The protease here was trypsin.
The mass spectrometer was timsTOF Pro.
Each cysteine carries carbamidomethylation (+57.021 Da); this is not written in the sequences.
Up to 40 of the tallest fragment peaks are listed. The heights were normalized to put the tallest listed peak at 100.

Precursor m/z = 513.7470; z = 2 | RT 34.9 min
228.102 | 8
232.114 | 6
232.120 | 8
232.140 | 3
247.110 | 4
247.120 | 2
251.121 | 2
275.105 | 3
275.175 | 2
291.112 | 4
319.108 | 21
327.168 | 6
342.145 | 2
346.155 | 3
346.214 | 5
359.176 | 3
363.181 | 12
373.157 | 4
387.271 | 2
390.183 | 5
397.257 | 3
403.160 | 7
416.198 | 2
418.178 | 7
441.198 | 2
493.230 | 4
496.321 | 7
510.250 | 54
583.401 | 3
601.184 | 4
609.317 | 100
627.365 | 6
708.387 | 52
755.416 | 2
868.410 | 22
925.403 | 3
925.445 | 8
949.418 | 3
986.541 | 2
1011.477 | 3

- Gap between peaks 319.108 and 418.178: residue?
  Gap of 99.070 observed, consistent with residue mass 99.068 for valine (V).

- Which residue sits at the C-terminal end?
  Arginine [R].

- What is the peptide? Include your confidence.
  TGCVVFMGR [99%]

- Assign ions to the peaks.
  - 232.140: y2
- 291.112: a3
- 319.108: b3
- 346.155: y3-17
- 346.214: VVF internal
- 359.176: CVV internal
- 363.181: y3
- 390.183: a4
- 416.198: GCVV internal
- 418.178: b4
- 510.250: y4
- 609.317: y5
- 708.387: y6
- 868.410: y7
- 925.445: y8

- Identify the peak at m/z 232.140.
  That's y2 at m/z 232.140, in other words the last 2 residues (GR), charge 1+.

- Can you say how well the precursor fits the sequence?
  Calc. m/z 513.7466, error +0.8 ppm.